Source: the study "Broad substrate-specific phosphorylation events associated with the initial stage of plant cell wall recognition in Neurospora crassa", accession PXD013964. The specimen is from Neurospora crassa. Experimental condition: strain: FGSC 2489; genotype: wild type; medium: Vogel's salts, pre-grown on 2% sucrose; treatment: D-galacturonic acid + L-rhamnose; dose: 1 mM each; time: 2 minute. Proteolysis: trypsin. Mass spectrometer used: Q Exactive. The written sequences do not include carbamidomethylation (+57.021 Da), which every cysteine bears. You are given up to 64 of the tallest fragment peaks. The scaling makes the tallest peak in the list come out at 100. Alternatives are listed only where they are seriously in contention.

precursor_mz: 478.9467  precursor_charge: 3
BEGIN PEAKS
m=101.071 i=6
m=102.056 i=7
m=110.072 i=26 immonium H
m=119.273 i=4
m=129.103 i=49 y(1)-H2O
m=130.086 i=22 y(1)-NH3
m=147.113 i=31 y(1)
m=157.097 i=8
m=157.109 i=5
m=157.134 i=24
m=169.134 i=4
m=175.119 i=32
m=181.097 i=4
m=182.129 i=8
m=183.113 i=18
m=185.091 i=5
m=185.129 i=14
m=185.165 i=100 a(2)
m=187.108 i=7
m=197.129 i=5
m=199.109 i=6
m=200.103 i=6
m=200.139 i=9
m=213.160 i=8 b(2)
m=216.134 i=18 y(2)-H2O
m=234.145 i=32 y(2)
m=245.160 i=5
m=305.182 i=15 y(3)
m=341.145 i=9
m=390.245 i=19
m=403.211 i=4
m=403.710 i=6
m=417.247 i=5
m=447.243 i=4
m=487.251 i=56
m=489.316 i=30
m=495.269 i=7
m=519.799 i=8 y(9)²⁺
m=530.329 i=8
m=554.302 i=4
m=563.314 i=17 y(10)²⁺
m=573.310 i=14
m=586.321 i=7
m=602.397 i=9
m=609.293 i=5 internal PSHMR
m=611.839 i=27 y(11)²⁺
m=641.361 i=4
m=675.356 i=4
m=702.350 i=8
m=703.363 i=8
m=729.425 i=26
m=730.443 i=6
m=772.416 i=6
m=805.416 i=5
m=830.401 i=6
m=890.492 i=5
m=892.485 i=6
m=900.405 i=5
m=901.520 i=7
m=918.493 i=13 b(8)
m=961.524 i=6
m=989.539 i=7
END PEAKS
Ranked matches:
#1 LVPSHMRPVLASK [99%]
Chemical formula: C64H111N19O16S; Precursor mass error: +0.4 ppm; Matched intensity: 44%; Bonds covered: 7 of 12; Observed mass: 1433.818 Da; Residues the ladder does not order: L1-V2, H5-P8, V9-L10